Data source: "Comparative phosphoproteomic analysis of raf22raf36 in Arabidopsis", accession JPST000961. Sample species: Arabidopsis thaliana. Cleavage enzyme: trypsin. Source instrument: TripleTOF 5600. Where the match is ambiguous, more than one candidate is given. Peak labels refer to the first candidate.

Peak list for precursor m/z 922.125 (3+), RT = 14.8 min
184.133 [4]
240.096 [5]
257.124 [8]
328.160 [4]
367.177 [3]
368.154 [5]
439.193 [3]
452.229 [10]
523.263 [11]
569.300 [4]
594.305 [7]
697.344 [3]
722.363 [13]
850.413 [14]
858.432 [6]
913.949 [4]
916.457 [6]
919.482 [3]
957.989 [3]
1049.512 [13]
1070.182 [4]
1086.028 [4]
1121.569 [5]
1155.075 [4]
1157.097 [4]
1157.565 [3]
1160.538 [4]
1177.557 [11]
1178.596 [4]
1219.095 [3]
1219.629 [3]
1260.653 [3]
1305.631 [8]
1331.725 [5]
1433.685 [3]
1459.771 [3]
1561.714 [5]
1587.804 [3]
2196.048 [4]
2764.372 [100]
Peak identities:
  452.23 y4
  523.26 y5
  594.31 y6
  722.36 y7
  850.41 y8
  1049.51 y10
  1177.56 y11
  1305.63 y12
  1433.69 y13
  913.95 y16++
  2196.05 y19
  1155.08 y20++
  1219.10 y21++
  328.16 b3
  569.30 b5
  1587.80 b13
  858.43 b14++
  957.99 b16++
  1086.03 b18++
  1121.57 b19++
  1157.10 b20++
  1160.54 y11-NH3
  439.19 b4-NH3
  916.46 precursor-NH3+++
  2764.37 precursor
  257.12 int(QQ)
Possible identities:
1) AQQQLQLQHQQQQQQAQQAAGGYR (secure, 99%)
Mods: none
Formula: C114H182N42O39
Intensity explained: 83%
Bond coverage: 13 of 23
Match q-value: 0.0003
Precursor neutral mass: 2763.353 Da
Peptide ends: one end was not made by the enzyme
Residues whose order the peaks leave open: A1-Q3, Q6-Q8, H9-Q11, Q15-A16, G21-R24